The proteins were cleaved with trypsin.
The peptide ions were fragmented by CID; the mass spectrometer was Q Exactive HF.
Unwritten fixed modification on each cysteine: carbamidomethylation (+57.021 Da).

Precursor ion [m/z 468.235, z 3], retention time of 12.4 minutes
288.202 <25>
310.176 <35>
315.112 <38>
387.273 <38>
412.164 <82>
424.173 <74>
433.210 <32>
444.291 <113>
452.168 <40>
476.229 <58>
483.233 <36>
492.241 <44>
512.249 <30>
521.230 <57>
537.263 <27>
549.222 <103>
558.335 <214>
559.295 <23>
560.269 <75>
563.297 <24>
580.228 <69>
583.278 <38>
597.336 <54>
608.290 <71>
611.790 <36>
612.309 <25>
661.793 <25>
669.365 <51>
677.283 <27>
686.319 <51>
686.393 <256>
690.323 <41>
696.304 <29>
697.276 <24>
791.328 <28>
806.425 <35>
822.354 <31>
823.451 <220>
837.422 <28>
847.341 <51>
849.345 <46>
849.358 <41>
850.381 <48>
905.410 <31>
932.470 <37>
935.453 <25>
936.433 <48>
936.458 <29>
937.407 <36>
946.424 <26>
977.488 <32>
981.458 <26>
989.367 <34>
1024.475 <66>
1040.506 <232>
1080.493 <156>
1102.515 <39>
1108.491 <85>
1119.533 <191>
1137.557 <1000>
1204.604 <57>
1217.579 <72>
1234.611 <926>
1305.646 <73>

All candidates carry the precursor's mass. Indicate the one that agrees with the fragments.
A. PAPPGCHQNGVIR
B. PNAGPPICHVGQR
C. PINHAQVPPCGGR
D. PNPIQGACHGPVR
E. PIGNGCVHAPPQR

Pick A, PAPPGCHQNGVIR. b and y ions that find a matching peak: 11 for A, 1 for B, 1 for C, 2 for D and 1 for E.

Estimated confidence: 99%
Fragment assignments:
- 288.202: y2
- 315.112: internal PGC
- 387.273: y3
- 412.164: internal PPGC
- 444.291: y4
- 452.168: internal PGCH
- 492.241: y8++
- 512.249: y9-NH3++
- 549.222: internal PPGCH
- 558.335: y5
- 580.228: internal PGCHQ
- 669.365: y6-NH3
- 677.283: internal PPGCHQ
- 686.393: y6
- 806.425: y7-NH3
- 823.451: y7
- 1040.506: y9
- 1137.557: y10
- 1217.579: y11-NH3
- 1234.611: y11
- 1305.646: y12